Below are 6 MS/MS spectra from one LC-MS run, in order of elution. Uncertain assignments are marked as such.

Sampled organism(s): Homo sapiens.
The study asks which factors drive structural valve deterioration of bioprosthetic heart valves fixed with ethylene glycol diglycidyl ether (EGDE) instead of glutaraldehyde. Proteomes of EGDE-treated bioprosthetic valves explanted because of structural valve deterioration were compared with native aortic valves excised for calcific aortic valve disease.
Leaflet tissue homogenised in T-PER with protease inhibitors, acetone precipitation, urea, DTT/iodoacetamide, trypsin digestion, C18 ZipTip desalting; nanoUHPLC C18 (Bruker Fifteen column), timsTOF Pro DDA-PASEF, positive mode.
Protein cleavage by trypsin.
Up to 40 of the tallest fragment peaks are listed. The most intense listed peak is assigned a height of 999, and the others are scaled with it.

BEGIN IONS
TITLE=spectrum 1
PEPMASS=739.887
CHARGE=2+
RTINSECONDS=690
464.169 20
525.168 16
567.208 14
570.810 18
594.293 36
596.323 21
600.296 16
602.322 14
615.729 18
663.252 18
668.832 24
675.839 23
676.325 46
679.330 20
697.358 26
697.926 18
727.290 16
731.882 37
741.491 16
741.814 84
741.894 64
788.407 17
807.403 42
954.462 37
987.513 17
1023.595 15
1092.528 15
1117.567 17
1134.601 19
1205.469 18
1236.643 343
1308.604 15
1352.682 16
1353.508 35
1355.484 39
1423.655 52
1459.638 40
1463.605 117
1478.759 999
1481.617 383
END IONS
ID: KNPK[Carbamidomethyl]FMETVAEK
Confidence: low
Peak annotations:
b10++: 602.32
y11++: 675.84
y7: 807.40
y8: 954.46
y10: 1236.64

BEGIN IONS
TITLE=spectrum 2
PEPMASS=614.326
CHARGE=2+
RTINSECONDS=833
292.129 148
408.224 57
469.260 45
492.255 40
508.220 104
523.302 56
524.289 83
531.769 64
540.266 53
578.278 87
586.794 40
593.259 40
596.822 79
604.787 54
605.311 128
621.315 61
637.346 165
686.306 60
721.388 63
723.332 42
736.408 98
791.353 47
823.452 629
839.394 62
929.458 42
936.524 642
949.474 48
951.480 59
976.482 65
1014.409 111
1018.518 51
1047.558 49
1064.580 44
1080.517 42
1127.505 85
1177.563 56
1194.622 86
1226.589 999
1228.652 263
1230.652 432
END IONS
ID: YQISVNK[Carbamidomethyl]YR
Confidence: medium
Peak annotations:
b2: 292.13
b4: 492.26
y3: 523.30
y8-NH3++: 524.29
parent-H2O++: 605.31
y4: 637.35
y5: 736.41
y6: 823.45
y7: 936.52
y8-NH3: 1047.56
y8: 1064.58

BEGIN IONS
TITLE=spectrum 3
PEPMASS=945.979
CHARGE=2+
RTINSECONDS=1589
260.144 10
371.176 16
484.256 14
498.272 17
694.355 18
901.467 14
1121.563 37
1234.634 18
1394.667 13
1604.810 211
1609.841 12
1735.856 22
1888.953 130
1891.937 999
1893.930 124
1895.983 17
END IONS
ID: [Carbamidomethyl]-VMPIC[Carbamidomethyl]LPSKNYAEVGR
Confidence: very low
Peak annotations:
a2: 260.14
b4: 498.27
y6: 694.36

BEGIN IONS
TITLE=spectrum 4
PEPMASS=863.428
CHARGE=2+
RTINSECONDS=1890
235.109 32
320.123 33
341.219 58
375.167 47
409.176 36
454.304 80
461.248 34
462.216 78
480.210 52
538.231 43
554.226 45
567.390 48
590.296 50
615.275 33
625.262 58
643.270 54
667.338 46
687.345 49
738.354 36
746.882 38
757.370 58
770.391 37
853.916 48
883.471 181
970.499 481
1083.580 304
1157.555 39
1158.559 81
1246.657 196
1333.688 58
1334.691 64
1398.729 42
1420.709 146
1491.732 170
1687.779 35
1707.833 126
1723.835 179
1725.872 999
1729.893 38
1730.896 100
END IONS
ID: YAASSYLSLT[Dehydrated]PEQWK
Confidence: fairly high
Peak annotations:
b2: 235.11
b4-H2O: 375.17
y3: 461.25
b5: 480.21
y4: 590.30
a6: 615.28
b6-H2O: 625.26
b6: 643.27
y11++: 667.34
y5: 687.35
b7-H2O: 738.35
y6: 770.39
y7: 883.47
y8: 970.50
y9: 1083.58
y10: 1246.66
y11: 1333.69
y11 iso1: 1334.69
y12: 1420.71
y13: 1491.73

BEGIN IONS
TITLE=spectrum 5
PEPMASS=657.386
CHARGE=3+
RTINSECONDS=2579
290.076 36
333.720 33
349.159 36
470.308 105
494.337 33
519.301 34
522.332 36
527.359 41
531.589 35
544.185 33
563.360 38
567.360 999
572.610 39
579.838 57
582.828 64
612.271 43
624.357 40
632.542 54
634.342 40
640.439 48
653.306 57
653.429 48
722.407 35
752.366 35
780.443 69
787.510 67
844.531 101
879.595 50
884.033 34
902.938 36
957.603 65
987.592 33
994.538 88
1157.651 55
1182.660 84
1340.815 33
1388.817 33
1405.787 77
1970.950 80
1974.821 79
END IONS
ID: LALLQLKDFDFVPPVVR
Confidence: fairly high
Peak annotations:
y6++: 333.72
y4: 470.31
b5-NH3: 522.33
y5: 567.36
y13++: 780.44
b10: 1157.65

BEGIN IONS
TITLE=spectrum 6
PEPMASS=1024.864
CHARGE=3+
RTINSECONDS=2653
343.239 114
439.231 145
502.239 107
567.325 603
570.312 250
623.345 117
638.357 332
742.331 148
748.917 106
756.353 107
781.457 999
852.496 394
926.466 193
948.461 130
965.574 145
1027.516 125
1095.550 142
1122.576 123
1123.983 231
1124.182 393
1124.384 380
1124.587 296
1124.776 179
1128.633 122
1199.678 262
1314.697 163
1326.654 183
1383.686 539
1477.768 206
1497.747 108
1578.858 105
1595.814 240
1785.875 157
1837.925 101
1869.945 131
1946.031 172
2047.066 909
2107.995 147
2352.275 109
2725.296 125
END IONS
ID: AIAANEADAVTLDAGLVYDAYLAPNNLKPV
Confidence: fairly high
Peak annotations:
y3: 343.24
int(PNNL): 439.23
int(PNNLK): 567.33
b8: 756.35
y7: 781.46
y8: 852.50
b10: 926.47
y9: 965.57
b11: 1027.52
b12-H2O: 1122.58
y10: 1128.63
y11: 1199.68
y12: 1314.70
b14: 1326.65
b15: 1383.69
y13: 1477.77
b17: 1595.81
b21: 2108.00